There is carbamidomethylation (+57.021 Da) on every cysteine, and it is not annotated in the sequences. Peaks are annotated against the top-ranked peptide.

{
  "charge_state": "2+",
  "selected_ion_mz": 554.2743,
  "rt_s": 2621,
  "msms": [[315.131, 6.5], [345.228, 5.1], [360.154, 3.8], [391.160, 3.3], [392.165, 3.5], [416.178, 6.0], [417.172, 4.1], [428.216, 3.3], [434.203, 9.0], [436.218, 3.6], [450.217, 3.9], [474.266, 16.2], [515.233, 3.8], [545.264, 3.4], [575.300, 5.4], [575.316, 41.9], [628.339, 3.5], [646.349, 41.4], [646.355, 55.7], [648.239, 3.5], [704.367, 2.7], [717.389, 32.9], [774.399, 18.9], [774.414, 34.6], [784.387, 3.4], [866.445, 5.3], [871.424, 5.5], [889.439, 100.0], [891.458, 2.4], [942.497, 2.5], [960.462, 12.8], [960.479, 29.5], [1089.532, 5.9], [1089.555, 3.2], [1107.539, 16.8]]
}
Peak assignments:
345.228 → y(3) +LGR
474.266 → y(4) +E
575.316 → y(5) +T
646.349 → y(6) +A
717.389 → y(7) +A
774.414 → y(8) +G
889.439 → y(9) +D
960.479 → y(10) +A
391.160 → b(4)
628.339 → y(6)-H2O
871.424 → y(9)-H2O
436.218 → y(9)-H2O++
515.233 → b(6)-H2O
545.264 → prec-H2O++
1107.539 → prec
315.131 → internal ADGA
Peptide candidates:
1) FADGAATELGR (prob. 0.99)
PTMs: none
Chemical formula: C47H74N14O17
Intensity explained: 69%
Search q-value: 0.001
Protein match: Internal (Core) protein (A0A6M4B765)
Position in protein: 47-57
Observed mass: 1106.534 Da
Cleavage: one end was not made by the enzyme
Order not fixed by the main ion series: L9-R11

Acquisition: The protease here was trypsin. Instrument for these spectra: timsTOF HT.